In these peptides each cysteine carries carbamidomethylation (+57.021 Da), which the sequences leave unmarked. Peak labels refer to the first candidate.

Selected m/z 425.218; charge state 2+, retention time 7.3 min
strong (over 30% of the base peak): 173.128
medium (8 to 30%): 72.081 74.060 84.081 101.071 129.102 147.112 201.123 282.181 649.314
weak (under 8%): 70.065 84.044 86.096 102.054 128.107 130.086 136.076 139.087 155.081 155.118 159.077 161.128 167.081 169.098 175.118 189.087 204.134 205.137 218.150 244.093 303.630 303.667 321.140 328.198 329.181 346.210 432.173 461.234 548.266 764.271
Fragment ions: 147.11 [y1], 218.15 [y2], 346.21 [y3], 461.23 [y4], 548.27 [y5], 649.31 [y6], 201.12 [b2], 129.10 [y1-18], 130.09 [y1-17], 328.20 [y3-18], 329.18 [y3-17], 74.06 [a1], 173.13 [a2], 189.09 [int TS], 244.09 [int DQ], 432.17 [int TSDQ], 72.08 [immonium V], 84.04 [immonium Q-17], 84.08 [immonium K-17], 101.07 [immonium Q]
Assignment: TVTSDQAK - very high
Mods: none; Calculated monoisotopic mass: 848.4240 Da; Explained intensity: 81%; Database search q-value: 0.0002; Species: Homo sapiens; Order not fixed by the main ion series: T1-V2

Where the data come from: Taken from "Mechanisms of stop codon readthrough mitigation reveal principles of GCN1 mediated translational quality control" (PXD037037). The study's record names Caenorhabditis elegans and Homo sapiens. Proteins were cut into peptides with trypsin. How were the spectra acquired? On Q Exactive HF, using HCD.